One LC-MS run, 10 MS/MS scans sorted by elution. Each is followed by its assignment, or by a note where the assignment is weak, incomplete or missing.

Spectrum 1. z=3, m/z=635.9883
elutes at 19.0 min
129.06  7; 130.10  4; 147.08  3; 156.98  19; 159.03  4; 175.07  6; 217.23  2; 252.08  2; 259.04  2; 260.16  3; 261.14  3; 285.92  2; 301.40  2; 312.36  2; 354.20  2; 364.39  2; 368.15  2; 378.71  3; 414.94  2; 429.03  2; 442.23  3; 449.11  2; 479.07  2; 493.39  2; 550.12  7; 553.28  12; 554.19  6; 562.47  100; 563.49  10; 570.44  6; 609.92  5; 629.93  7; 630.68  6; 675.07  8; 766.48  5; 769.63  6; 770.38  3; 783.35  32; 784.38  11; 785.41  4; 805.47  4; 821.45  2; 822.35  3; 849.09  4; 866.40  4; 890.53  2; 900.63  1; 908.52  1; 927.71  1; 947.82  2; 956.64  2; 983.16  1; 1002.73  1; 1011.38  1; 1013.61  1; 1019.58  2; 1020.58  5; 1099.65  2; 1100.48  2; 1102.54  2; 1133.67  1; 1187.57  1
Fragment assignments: 156.98 = y1-H2O; 175.07 = y1; 259.04 = b2; 550.12 = y16^3; 553.28 = y5-NH3 or y11-H2O^2; 562.47 = y11^2; 570.44 = y5; 783.35 = b7; 784.38 = b7 13C; 866.40 = b17^2
What it could be:
- EEVGPRDPGGRGEPGLQR, 90%

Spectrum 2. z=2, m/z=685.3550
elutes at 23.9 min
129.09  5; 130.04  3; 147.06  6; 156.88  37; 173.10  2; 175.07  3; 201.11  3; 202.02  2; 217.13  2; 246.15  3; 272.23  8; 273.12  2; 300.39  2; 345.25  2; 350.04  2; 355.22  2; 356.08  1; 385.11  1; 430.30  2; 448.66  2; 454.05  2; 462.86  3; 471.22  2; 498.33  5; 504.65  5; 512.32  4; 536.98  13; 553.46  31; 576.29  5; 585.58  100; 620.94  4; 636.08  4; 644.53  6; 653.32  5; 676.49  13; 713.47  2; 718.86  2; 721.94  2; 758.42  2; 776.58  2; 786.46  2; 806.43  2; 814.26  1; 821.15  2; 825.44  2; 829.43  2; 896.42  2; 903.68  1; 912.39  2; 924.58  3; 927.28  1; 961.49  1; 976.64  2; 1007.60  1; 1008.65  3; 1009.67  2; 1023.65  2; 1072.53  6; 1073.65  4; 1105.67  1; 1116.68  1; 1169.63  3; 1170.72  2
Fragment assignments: no assignments
What it could be: unknown

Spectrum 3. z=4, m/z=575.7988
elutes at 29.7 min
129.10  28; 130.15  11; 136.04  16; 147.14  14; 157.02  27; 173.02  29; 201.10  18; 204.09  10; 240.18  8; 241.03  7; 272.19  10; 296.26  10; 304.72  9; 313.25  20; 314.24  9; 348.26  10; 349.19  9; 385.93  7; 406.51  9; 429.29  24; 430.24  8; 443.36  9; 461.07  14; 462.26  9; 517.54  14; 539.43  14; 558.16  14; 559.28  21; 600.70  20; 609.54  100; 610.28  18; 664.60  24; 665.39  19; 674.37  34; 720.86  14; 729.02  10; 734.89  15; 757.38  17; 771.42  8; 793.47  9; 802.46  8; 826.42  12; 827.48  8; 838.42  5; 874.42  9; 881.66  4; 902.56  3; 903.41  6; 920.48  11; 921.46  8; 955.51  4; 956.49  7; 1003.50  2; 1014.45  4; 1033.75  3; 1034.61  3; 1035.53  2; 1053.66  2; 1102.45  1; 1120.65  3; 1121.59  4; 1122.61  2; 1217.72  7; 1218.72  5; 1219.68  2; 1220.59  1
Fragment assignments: 129.10 = y1-H2O; 136.04 = imm Y; 147.14 = y1; 204.09 = y2; 296.26 = b3-NH3; 313.25 = b3; 429.29 = y4; 430.24 = y4 13C; 517.54 = y9^2; 539.43 = b5; 559.28 = y15^3; 609.54 = y11^2; 664.60 = y12-H2O^2; 729.02 = y13-H2O^2; 757.38 = y7; 793.47 = y14-H2O^2; 802.46 = y14^2; 826.42 = b8; 827.48 = b8 13C; 838.42 = y15^2; 881.66 = y16^2; 902.56 = y8-H2O; 903.41 = y8-NH3; 920.48 = y8; 921.46 = y8 13C; 955.51 = b9; 1033.75 = y9; 1120.65 = y10; 1217.72 = y11; 1218.72 = y11 13C
What it could be:
- KALPESAEEQPSLYEKAPQGK, 99%

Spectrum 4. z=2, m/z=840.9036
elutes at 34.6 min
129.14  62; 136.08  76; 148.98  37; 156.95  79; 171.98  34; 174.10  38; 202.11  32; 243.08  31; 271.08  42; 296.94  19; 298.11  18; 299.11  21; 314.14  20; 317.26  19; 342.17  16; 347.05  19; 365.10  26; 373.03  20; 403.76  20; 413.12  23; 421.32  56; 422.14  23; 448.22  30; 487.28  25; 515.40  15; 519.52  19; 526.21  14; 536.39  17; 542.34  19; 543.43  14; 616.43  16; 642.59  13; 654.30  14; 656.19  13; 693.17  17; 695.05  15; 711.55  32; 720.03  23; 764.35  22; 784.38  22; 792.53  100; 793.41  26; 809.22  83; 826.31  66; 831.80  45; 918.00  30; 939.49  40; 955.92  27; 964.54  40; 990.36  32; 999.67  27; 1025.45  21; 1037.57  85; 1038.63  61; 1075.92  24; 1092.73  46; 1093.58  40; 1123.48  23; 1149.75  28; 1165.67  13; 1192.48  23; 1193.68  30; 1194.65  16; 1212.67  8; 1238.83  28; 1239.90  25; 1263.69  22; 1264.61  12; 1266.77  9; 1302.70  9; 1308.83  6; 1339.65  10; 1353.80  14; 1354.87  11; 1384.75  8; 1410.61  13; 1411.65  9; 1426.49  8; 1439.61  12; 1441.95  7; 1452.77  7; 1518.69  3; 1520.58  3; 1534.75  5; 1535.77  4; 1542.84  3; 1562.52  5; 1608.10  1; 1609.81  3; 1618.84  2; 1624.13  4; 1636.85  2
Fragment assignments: 129.14 = y1-H2O; 171.98 = b2; 243.08 = a3; 271.08 = b3; 365.10 = y3; 764.35 = y6; 831.80 = prec-H2O^2; 964.54 = y8; 1192.48 = y10; 1263.69 = y11; 1264.61 = y11 13C; 1410.61 = y12; 1411.65 = y12 13C; 1534.75 = b14; 1535.77 = b14 13C
What it could be:
- GNVFAVEAENREMSK, 90%

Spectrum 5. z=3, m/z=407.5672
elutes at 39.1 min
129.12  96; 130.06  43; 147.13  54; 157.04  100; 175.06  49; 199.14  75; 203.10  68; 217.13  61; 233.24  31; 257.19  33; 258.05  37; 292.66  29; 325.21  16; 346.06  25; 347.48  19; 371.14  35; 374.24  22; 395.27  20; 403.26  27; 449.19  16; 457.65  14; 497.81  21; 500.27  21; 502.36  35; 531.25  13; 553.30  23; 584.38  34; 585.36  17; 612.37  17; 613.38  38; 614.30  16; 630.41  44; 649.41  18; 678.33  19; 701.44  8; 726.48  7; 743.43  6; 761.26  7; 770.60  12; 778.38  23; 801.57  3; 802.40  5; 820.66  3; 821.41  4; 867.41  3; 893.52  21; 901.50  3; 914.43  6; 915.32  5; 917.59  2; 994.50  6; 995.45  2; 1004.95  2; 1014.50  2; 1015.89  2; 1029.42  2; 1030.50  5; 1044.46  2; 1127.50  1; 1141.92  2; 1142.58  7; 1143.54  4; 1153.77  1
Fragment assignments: 129.12 = y1-H2O; 147.13 = y1; 199.14 = a2; 217.13 = y5^3; 257.19 = y2-H2O; 325.21 = y5^2; 403.26 = y3; 497.81 = y8^2; 502.36 = y4; 649.41 = y5; 701.44 = b6-H2O; 778.38 = y6; 893.52 = y7; 994.50 = y8; 995.45 = y8 13C
What it could be:
- LITDEFVKQK, 98%

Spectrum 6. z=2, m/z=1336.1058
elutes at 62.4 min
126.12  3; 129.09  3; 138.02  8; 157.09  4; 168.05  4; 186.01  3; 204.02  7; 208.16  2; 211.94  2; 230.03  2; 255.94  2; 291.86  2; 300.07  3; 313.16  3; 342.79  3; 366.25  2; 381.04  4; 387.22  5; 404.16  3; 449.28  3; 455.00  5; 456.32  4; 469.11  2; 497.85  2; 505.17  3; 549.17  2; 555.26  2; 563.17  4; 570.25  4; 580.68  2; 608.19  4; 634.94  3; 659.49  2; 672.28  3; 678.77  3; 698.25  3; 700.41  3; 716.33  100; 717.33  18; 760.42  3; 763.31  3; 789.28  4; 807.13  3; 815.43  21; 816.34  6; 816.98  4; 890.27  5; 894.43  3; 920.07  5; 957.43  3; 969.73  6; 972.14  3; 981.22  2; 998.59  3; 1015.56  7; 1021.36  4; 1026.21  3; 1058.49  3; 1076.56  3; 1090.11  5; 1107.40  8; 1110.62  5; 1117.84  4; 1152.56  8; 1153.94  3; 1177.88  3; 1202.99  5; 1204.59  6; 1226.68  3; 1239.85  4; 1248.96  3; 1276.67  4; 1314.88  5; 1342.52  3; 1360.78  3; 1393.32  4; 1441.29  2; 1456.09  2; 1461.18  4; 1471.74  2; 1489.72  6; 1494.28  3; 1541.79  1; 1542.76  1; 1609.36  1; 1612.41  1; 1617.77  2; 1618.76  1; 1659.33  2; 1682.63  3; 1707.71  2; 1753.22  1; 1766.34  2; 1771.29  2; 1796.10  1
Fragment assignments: 129.09 = y1-H2O; 404.16 = y3; 456.32 = b5-H2O; 505.17 = y4; 716.33 = y6; 717.33 = y6 13C; 763.31 = b8; 815.43 = y7; 816.34 = y7 13C; 998.59 = y9-NH3; 1015.56 = y9; 1360.78 = y12; 1471.74 = y13-H2O; 1489.72 = y13; 1617.77 = y14; 1618.76 = y14 13C
What it could be:
- LTTASEGCSGFQETEDSIVPNTQEK, 90%

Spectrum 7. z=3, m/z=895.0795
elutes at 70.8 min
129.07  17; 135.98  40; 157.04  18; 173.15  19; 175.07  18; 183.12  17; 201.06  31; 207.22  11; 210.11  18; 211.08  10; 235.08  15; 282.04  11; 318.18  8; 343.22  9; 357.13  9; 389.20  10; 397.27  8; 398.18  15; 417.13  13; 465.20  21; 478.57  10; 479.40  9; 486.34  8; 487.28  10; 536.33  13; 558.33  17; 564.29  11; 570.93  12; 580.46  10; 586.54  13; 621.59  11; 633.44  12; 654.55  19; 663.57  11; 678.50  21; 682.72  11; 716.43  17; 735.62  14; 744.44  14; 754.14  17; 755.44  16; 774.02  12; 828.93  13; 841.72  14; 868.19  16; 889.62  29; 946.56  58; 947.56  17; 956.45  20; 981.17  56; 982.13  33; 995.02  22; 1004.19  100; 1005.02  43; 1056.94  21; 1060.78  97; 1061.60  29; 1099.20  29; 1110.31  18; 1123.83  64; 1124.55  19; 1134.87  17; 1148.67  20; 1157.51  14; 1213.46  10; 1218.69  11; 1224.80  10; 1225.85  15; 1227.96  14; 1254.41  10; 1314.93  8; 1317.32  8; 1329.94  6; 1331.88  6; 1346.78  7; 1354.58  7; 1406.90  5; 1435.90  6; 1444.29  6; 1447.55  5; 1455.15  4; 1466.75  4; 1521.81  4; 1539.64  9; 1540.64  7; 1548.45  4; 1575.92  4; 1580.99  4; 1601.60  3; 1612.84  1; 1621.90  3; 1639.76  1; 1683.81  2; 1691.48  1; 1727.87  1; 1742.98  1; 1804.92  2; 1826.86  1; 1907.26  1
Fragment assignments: 135.98 = imm Y; 157.04 = y1-H2O; 175.07 = y1; 207.22 = a2; 235.08 = b2; 465.20 = b4; 536.33 = a5; 564.29 = b5; 678.50 = y11^2; 716.43 = y6; 889.62 = y15^2; 946.56 = y16^2; 995.02 = y17-H2O^2; 1004.19 = y17^2; 1060.78 = y18^2; 1110.31 = y19^2; 1213.46 = b11; 1683.81 = b15
What it could be:
- FSDDVIDNGSYDIEIRQPPMSER, 99%

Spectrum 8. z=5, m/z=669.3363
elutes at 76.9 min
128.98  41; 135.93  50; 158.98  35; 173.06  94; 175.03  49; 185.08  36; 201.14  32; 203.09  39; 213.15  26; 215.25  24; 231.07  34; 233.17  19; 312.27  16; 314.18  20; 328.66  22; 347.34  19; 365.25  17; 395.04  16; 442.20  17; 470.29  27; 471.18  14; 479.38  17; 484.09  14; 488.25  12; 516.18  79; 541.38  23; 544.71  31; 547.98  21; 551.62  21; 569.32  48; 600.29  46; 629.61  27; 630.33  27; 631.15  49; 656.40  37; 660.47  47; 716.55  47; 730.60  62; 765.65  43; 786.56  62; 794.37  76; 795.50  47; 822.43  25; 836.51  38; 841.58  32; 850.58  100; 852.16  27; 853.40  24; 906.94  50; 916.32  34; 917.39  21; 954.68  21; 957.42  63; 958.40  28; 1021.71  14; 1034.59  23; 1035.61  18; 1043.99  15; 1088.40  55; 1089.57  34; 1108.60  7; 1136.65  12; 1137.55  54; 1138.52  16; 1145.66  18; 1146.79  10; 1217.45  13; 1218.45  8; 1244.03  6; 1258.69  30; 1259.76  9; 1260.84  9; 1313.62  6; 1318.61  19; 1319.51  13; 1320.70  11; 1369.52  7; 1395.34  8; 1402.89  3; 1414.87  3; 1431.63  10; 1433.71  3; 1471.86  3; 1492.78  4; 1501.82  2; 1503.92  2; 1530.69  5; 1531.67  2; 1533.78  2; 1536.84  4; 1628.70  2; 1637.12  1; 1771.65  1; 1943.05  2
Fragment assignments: 135.93 = imm Y; 175.03 = y1; 312.27 = y2; 328.66 = b6^2; 442.20 = y3-NH3 or a4; 470.29 = b4; 479.38 = y7^2; 516.18 = y4; 541.38 = a5; 544.71 = y8^2; 569.32 = b5; 629.61 = y15^3 or b11^2; 631.15 = y5; 656.40 = b6; 716.55 = y11^2; 786.56 = b14^2; 794.37 = y6; 795.50 = y6 13C; 822.43 = y13^2; 841.58 = b15-H2O^2; 850.58 = b15^2; 906.94 = b16^2; 916.32 = b8; 917.39 = b8 13C; 957.42 = y7; 958.40 = y7 13C; 1088.40 = y8; 1089.57 = y8 13C; 1145.66 = b10; 1146.79 = b10 13C; 1217.45 = y9; 1218.45 = y9 13C; 1258.69 = b11; 1259.76 = b11 13C; 1318.61 = y10; 1319.51 = y10 13C; 1431.63 = y11; 1433.71 = b25-H2O^2; 1530.69 = y12; 1531.67 = y12 13C
What it could be:
- LREAVSMETKIPTDQIVLTEMYYDGFHR, 99%

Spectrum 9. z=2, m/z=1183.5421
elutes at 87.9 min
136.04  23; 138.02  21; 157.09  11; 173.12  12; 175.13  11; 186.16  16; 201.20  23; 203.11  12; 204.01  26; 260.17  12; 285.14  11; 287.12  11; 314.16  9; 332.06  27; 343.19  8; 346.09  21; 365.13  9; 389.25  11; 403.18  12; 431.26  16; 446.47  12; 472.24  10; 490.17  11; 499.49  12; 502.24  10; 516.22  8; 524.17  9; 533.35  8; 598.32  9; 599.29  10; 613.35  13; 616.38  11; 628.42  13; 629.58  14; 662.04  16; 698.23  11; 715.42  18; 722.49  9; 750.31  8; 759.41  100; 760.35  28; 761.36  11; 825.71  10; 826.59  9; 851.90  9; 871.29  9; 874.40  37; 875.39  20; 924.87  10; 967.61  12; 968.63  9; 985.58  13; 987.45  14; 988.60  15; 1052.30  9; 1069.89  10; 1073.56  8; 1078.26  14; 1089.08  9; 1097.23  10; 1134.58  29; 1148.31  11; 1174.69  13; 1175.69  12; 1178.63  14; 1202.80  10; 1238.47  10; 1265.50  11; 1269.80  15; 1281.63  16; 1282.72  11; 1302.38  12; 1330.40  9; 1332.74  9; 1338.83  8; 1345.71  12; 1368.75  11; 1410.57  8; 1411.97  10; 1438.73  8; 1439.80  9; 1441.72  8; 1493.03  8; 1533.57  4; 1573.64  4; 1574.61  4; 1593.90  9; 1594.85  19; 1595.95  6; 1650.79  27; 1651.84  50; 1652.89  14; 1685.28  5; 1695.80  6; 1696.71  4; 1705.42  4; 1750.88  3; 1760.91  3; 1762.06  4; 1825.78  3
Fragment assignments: 260.17 = y2; 346.09 = b3-H2O; 389.25 = y3; 516.22 = y5-NH3; 533.35 = y5; 759.41 = y7; 760.35 = y7 13C; 874.40 = y8; 875.39 = y8 13C; 987.45 = y9; 1134.58 = y10; 1174.69 = prec-H2O^2; 1281.63 = y11; 1282.72 = y11 13C; 1410.57 = y12; 1695.80 = y15; 1696.71 = y15 13C
What it could be:
- YSLYGSGNNEFFLDPESGELK, 99%

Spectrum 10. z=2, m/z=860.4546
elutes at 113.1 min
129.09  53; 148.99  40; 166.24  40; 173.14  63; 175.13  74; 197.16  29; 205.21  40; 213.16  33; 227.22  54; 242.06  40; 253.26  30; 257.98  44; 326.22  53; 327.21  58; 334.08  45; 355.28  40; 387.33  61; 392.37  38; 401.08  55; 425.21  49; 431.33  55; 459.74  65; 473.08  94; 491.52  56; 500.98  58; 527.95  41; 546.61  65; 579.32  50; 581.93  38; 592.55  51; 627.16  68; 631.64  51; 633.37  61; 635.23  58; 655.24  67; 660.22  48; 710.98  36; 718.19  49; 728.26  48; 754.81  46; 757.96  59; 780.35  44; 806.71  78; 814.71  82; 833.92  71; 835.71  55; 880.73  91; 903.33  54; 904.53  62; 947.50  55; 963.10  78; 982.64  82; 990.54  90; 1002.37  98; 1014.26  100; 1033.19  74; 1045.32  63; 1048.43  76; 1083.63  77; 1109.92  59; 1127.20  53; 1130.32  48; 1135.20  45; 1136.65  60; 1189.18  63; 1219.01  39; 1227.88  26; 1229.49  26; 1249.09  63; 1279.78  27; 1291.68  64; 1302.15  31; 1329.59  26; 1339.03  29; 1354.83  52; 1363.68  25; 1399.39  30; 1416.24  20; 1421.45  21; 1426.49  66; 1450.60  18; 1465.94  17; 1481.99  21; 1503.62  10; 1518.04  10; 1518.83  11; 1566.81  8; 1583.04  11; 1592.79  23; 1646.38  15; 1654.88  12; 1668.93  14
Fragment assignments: no assignments
What it could be: none found

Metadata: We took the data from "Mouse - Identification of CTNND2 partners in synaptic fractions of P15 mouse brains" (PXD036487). Sample species: Mus musculus. Conditions of this sample: strain: Swiss; material: brain synaptic membrane fraction; time: postnatal day 15. Enzyme: trypsin. Which instrument and fragmentation? Orbitrap Fusion and HCD. Fragment masses are of low resolution, good to about 0.5 m/z.